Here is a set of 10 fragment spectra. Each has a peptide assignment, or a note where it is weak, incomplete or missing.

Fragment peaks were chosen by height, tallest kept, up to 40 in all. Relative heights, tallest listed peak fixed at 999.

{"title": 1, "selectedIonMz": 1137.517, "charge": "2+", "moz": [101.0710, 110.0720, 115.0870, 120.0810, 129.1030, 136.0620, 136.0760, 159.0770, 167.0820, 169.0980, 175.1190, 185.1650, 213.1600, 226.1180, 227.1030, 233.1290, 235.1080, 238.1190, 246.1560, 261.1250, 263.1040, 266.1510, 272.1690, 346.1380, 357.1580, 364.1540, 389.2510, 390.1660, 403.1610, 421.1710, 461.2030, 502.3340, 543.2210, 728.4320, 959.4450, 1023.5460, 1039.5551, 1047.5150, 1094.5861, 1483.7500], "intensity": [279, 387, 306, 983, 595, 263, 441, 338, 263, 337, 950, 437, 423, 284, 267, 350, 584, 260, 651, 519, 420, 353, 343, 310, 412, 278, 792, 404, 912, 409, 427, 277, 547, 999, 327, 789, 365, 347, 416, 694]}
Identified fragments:
* 728.4320 = y_6
* 120.0810 = immonium F
* 175.1190 = y_1
* 403.1610 = b_4-H2O
* 389.2510 = y_3
* 1023.5460 = y_9-H3PO4
* 1483.7500 = y_13-H3PO4
* 235.1080 = a_2
* 261.1250 = internal PY
* 136.0760 = immonium Y
* 461.2030 = internal APYE
* 263.1040 = b_2
* 1094.5861 = y_10-H3PO4
* 421.1710 = b_4
* 390.1660 = internal PYE
* 233.1290 = internal PY-CO
* 159.0770 = internal TG
* 169.0980 = internal AP
* 346.1380 = b_3-H2O
* 364.1540 = b_3
* 502.3340 = y_4
* 227.1030 = internal PE
Suggested sequence: DFTGISAPYEAPES(+79.97)PEITIR picked at isotope +1, 90%

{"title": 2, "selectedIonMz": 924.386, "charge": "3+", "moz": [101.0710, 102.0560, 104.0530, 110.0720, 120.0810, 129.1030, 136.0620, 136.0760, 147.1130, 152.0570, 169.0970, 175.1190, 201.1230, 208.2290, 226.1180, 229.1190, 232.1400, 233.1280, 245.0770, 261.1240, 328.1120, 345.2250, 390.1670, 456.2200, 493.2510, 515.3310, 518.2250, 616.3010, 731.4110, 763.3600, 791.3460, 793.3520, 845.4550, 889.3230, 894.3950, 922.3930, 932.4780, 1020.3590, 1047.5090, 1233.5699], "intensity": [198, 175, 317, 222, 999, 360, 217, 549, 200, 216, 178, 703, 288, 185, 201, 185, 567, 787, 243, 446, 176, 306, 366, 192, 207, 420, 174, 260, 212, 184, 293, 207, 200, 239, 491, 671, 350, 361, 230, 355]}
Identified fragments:
* 120.0810 = immonium F
* 233.1280 = internal PY-CO
* 175.1190 = y_1
* 922.3930 = b_8-H3PO4
* 232.1400 = y_2
* 136.0760 = immonium Y
* 261.1240 = internal PY
* 515.3310 = y_5
* 390.1670 = internal PYE
* 1020.3590 = b_8
* 1233.5699 = y_12
* 932.4780 = y_9
* 104.0530 = immonium M
* 345.2250 = y_3
* 791.3460 = b_7-H3PO4
* 245.0770 = internal ED
* 889.3230 = b_7
* 1047.5090 = y_10
* 731.4110 = y_7
* 845.4550 = y_8
* 101.0710 = immonium Q
* 456.2200 = b_4-H3PO4
* 102.0560 = immonium E
* 518.2250 = internal PYEQ
Suggested sequence: RTES(+79.97)GMFMPYEQGEDSNSEGLLGR picked at isotope +1, 60%; alternatively RT(+79.97)ESGMFMPYEQGEDSNSEGLLGR picked at isotope +1, 35%

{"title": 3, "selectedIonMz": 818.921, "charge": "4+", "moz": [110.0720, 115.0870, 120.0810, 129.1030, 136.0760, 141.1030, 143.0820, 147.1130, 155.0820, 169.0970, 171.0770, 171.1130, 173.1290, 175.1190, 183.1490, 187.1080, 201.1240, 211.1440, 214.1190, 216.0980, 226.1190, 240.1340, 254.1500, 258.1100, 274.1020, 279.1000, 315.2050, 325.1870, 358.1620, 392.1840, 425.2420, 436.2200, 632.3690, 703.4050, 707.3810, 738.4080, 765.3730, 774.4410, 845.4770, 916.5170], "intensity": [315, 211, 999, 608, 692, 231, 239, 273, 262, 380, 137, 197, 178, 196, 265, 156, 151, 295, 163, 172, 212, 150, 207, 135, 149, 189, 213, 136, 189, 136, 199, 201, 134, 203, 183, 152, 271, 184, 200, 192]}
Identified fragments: none made
Suggested sequence: no reliable match

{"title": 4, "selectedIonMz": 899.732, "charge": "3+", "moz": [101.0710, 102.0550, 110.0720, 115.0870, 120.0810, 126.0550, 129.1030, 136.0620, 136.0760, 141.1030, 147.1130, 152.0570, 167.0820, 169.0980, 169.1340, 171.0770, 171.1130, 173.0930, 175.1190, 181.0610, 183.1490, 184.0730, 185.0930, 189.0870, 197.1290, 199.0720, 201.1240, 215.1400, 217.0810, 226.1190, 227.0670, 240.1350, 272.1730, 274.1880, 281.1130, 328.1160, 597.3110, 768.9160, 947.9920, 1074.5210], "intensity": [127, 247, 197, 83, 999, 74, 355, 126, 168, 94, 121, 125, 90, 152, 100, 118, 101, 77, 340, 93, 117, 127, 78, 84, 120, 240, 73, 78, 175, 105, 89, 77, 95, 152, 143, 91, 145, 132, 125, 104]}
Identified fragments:
* 175.1190 = y_1
* 102.0550 = a_1
* 199.0720 = b_2-H2O
* 110.0720 = immonium H
* 217.0810 = b_2
* 274.1880 = y_2
* 597.3110 = y_5
* 768.9160 = y_13^2+
* 947.9920 = y_17^2+
* 328.1160 = b_3-H2O
* 189.0870 = a_2
Suggested sequence: ESESS(+79.97)SDVGSDEIVIVDRDGHEVR picked at isotope +1, 25%; alternatively ESES(+79.97)SSDVGSDEIVIVDRDGHEVR picked at isotope +1, 25%; alternatively ESESSS(+79.97)DVGSDEIVIVDRDGHEVR picked at isotope +1, 20%; alternatively ES(+79.97)ESSSDVGSDEIVIVDRDGHEVR picked at isotope +1, 10%

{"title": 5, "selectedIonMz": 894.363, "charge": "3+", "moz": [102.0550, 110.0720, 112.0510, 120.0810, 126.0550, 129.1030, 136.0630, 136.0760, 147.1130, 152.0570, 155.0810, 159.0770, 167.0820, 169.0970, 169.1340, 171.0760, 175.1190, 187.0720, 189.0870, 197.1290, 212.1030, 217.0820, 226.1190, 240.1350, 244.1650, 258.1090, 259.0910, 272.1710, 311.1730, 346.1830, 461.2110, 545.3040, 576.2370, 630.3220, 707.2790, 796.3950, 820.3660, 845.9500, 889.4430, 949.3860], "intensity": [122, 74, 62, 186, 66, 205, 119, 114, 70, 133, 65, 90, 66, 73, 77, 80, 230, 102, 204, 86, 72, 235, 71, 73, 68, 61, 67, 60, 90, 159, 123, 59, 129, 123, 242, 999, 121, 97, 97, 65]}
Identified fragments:
* 707.2790 = y_6
* 217.0820 = b_2
* 175.1190 = y_1
* 189.0870 = a_2
* 120.0810 = immonium F
* 346.1830 = y_3
* 576.2370 = y_5
* 461.2110 = y_4
* 102.0550 = immonium E
* 820.3660 = y_7
Suggested sequence: SEADFEKLEAES(+79.97)GEEEIMDDNGR picked at isotope +1, 85%; alternatively none of these, 15%

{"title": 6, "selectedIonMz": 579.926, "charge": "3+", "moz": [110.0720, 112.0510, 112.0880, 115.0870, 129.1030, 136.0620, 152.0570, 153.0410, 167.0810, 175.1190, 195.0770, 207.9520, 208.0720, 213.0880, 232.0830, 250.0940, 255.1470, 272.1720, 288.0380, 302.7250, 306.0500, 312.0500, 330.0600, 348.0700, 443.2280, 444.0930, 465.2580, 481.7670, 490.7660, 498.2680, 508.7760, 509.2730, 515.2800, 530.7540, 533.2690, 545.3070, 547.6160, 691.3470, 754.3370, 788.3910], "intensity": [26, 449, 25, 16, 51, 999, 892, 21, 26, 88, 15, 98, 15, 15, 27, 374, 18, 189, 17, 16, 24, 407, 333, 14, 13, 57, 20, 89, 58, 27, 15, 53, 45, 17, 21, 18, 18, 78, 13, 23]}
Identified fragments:
* 175.1190 = y_1
* 691.3470 = y_7
* 112.0880 = immonium R-NH3
* 788.3910 = y_8
* 533.2690 = y_5
* 443.2280 = y_9^2+
Suggested sequence: TSS(+79.97)PDRQPPTGPSSSR picked at isotope +1, 40%; alternatively TS(+79.97)SPDRQPPTGPSSSR picked at isotope +1, 20%; alternatively T(+79.97)SSPDRQPPTGPSSSR picked at isotope +1, 10%; alternatively none of these, 30%

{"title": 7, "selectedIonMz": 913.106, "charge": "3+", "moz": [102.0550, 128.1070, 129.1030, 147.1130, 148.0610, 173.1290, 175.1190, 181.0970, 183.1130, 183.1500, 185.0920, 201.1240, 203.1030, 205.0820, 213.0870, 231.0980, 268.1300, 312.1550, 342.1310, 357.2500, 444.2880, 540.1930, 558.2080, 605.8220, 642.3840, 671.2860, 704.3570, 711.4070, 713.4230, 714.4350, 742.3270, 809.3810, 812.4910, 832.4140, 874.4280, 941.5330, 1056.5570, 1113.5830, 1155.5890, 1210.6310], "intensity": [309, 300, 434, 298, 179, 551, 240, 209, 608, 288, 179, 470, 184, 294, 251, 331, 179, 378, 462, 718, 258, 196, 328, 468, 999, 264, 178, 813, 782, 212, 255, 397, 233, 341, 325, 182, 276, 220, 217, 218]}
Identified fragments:
* 642.3840 = y_6
* 713.4230 = y_7
* 357.2500 = y_3
* 183.1130 = b_2-H2O
* 173.1290 = a_2
* 201.1240 = b_2
* 129.1030 = y_1-H2O
* 312.1550 = b_3-H2O
* 231.0980 = internal TE
* 874.4280 = b_8
* 102.0550 = immonium E
* 147.1130 = y_1
* 1056.5570 = y_10
* 444.2880 = y_4
* 213.0870 = internal TE-H2O
* 812.4910 = y_8
* 203.1030 = internal TE-CO
* 941.5330 = y_9
* 185.0920 = internal SP
Suggested sequence: VTETESARPIS(+79.97)SGGVEDEVAPTSPIK picked at isotope +1, 45%; alternatively VTETESARPISS(+79.97)GGVEDEVAPTSPIK picked at isotope +1, 35%; alternatively none of these, 20%

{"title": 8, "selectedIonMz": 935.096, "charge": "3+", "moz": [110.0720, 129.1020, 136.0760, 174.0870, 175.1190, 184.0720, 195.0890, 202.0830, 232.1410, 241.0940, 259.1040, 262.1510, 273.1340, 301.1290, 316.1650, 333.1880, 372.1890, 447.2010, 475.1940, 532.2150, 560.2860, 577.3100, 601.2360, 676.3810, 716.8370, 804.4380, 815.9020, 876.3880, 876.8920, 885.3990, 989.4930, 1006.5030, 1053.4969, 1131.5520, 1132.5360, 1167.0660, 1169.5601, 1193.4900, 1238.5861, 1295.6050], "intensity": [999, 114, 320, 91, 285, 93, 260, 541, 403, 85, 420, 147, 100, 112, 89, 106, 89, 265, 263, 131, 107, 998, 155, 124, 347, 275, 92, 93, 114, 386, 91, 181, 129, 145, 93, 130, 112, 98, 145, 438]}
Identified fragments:
* 202.0830 = b_2
* 259.1040 = b_3
* 232.1410 = y_2
* 136.0760 = immonium Y
* 175.1190 = y_1
* 1131.5520 = y_22-H3PO4^2+
* 1167.0660 = y_23-H3PO4^2+
* 1053.4969 = y_20-H3PO4^2+
* 184.0720 = b_2-H2O
* 815.9020 = y_15-H3PO4^2+
* 174.0870 = y_3^2+
* 372.1890 = b_4
* 241.0940 = b_3-H2O
Suggested sequence: NSGLAGVTTASDSRADINS(+79.97)PYLQGDGR picked at isotope +1, 80%; alternatively NSGLAGVTTASDS(+79.97)RADINSPYLQGDGR picked at isotope +1, 5%

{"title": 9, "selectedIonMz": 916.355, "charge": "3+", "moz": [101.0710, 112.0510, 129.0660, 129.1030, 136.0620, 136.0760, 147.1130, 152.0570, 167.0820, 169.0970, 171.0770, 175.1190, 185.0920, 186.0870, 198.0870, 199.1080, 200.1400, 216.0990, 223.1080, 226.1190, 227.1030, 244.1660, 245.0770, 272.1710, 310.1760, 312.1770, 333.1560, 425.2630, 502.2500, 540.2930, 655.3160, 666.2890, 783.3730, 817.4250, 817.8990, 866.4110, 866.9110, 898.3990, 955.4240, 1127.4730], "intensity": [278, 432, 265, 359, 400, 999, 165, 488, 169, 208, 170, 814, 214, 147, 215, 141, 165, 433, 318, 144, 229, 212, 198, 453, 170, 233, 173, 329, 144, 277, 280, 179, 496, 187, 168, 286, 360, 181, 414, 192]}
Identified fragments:
* 136.0760 = immonium Y
* 175.1190 = y_1
* 783.3730 = y_7
* 216.0990 = b_3
* 955.4240 = y_9
* 425.2630 = y_3
* 655.3160 = y_5
* 101.0710 = a_2
* 540.2930 = y_4
* 129.0660 = b_2
* 312.1770 = y_2
* 198.0870 = b_3-H2O
* 245.0770 = internal DE
* 1127.4730 = y_11
* 898.3990 = y_8
* 186.0870 = internal GQ
Suggested sequence: GASYSS(+79.97)ENGQVVDEDGDGDGADDLHR picked at isotope +2, 45%; alternatively GASYS(+79.97)SEN(+0.98)GQVVDEDGDGDGADDLHR picked at isotope +1, 15%; alternatively GASYS(+79.97)SENGQVVDEDGDGDGADDLHR picked at isotope +2, 15%; alternatively GASY(+79.97)SSENGQVVDEDGDGDGADDLHR picked at isotope +2, 5%; alternatively none of these, 20%

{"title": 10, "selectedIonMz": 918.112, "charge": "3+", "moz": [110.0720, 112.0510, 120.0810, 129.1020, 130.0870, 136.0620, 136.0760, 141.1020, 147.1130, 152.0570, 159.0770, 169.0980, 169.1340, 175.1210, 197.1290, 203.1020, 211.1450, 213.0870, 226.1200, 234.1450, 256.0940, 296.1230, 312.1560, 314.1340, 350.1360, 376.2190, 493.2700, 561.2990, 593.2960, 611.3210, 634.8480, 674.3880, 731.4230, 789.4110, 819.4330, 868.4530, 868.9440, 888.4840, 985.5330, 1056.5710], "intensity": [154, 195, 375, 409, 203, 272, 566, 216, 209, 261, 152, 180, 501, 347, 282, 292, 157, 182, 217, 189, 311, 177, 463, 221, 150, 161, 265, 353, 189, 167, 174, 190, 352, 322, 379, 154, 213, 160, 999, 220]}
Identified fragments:
* 985.5330 = y_10
* 312.1560 = internal PVD
* 129.1020 = y_1-H2O
* 561.2990 = y_6
* 789.4110 = y_8
* 203.1020 = b_2
* 493.2700 = y_10^2+
* 314.1340 = internal TPD
* 1056.5710 = y_11
* 147.1130 = y_1
* 130.0870 = y_1-NH3
* 674.3880 = y_7
* 234.1450 = y_2
* 296.1230 = internal TPD-H2O
* 376.2190 = y_4
* 888.4840 = y_9
Suggested sequence: TTPDTIS(+79.97)PGTSVLADSAAPVDINAAASK picked at isotope +2, 55%; alternatively TTPDTISPGTSVLADS(+79.97)AAPVDINAAASK picked at isotope +2, 10%; alternatively TTPDT(+79.97)ISPGTSVLADSAAPVDINAAASK picked at isotope +2, 10%; alternatively none of these, 25%

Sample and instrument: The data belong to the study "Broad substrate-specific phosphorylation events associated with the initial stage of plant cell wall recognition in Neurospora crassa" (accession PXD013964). The sample derives from Neurospora crassa. Digested with trypsin. For these measurements the instrument was Q Exactive.